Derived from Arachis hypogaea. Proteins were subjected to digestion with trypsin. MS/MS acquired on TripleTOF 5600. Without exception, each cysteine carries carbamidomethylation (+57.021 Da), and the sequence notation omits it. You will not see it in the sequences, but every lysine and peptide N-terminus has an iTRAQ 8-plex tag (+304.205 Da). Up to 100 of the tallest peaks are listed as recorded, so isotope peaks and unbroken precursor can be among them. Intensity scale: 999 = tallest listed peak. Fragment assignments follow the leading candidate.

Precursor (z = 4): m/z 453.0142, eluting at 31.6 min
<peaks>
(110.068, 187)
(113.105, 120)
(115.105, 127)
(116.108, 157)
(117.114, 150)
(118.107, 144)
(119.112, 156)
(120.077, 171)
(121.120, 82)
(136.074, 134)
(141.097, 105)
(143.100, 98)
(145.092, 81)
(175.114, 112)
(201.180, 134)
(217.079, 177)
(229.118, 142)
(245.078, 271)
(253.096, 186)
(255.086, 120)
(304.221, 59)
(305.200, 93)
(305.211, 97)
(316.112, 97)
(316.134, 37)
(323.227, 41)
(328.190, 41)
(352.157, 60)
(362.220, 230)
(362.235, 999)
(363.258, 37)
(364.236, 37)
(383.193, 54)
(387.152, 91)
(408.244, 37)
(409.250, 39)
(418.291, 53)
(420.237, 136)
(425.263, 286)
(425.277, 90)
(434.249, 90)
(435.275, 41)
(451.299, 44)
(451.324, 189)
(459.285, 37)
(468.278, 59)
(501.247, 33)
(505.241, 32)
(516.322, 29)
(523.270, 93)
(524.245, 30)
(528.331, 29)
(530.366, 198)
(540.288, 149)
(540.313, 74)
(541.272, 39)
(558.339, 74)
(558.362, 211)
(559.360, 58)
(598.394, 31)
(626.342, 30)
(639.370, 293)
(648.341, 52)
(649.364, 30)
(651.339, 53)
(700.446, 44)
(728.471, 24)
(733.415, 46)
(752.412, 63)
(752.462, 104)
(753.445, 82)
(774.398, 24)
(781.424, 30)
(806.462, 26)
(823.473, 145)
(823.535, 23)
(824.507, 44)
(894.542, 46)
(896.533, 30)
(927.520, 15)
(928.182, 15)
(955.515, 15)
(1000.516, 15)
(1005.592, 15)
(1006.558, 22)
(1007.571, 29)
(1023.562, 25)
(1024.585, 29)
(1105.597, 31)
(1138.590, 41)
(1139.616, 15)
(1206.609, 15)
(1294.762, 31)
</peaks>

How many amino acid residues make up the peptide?
14 amino acid residues.

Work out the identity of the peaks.
362.235 b1 | 639.370 y5 | 425.263 y3 | 558.362 b3 | 530.366 a3 | 116.108 tag reporter | 119.112 tag reporter | 117.114 tag reporter | 540.288 y4 | 823.473 y7 | 118.107 tag reporter | 115.105 tag reporter | 113.105 tag reporter | 305.211 whole tag | 316.112 internal DEA | 523.270 y4-NH3 | 387.152 internal DEAA | 121.120 tag reporter | 752.412 b12-H2O(2+) | 559.360 b3 isotope | 328.190 internal VID | 1138.590 y10 | 408.244 y3-NH3 | 459.285 b2 | 626.342 y11(2+) | 806.462 y7-NH3 | 1023.562 y9

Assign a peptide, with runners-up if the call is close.
GPVIDEAALVDHLR (99%)